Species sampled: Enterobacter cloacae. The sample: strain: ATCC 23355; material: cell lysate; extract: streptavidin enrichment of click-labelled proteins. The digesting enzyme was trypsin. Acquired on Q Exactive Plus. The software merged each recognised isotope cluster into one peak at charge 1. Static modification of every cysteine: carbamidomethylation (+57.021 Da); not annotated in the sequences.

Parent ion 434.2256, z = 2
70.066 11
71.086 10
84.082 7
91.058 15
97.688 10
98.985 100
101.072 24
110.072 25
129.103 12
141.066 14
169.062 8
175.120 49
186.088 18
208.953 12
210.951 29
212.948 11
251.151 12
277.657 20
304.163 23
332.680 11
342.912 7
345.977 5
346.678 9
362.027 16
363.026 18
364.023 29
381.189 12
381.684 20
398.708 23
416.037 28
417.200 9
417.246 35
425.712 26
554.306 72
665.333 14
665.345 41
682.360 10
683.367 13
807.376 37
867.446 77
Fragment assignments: y1 175.12, y2 304.16, y3 417.25, y4 554.31, y4^2 277.66, y5 682.36, y6^2 398.71, b2 186.09, y5-NH3 665.33, y5-H2O^2 332.68, b2-NH3 169.06, prec-NH3^2 425.71, prec 867.45, imm Q 101.07, imm H 110.07
Best match: ANQHLER
Confidence: confident, 99%
Molecular formula: C35H58N14O12
Calculated monoisotopic mass: 866.4359 Da
Mass error: +0.9 ppm
Share of listed intensity explained: 47%
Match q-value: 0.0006